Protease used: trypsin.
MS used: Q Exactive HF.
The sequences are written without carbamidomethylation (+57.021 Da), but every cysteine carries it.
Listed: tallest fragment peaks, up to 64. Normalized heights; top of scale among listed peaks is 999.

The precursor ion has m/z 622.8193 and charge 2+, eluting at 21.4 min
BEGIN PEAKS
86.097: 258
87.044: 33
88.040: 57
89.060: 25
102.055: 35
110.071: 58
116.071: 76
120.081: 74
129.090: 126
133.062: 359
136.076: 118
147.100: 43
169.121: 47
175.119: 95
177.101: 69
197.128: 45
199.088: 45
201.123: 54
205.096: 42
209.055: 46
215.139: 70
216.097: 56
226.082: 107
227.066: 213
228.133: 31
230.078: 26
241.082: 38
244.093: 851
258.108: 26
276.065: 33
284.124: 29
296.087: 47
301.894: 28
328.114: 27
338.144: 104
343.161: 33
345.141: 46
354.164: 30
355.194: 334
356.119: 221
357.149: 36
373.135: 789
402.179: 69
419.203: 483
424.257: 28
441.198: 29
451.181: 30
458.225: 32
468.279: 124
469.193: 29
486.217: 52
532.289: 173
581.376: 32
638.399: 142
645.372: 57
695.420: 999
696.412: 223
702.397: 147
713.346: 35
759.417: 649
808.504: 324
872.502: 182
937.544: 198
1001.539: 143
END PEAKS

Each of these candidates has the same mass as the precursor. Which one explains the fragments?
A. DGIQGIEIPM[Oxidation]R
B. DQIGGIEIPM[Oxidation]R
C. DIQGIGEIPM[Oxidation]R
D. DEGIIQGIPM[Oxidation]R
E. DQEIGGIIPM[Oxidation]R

E = DQEIGGIIPM[Oxidation]R. b and y ions matched to peaks: 4 for A, 6 for B, 4 for C, 4 for D and 12 for E.

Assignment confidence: 0.98
Fragment ions:
m/z 86.097: L/I immonium
m/z 88.040: a1+
m/z 102.055: E immonium
m/z 175.119: y1+
m/z 216.097: a2+
m/z 226.082: b2-H2O+
m/z 227.066: b2-NH3+
m/z 228.133: int IGG
m/z 244.093: b2+
m/z 258.108: int QE
m/z 345.141: a3+
m/z 373.135: b3+
m/z 402.179: y3-NH3+
m/z 419.203: y3+
m/z 458.225: a4+
m/z 469.193: b4-NH3+
m/z 486.217: b4+
m/z 532.289: y4+
m/z 581.376: y5-CH4SO+
m/z 638.399: y6-CH4SO+
m/z 645.372: y5+
m/z 695.420: y7-CH4SO+
m/z 702.397: y6+
m/z 713.346: b7+
m/z 759.417: y7+
m/z 808.504: y8-CH4SO+
m/z 872.502: y8+
m/z 937.544: y9-CH4SO+
m/z 1001.539: y9+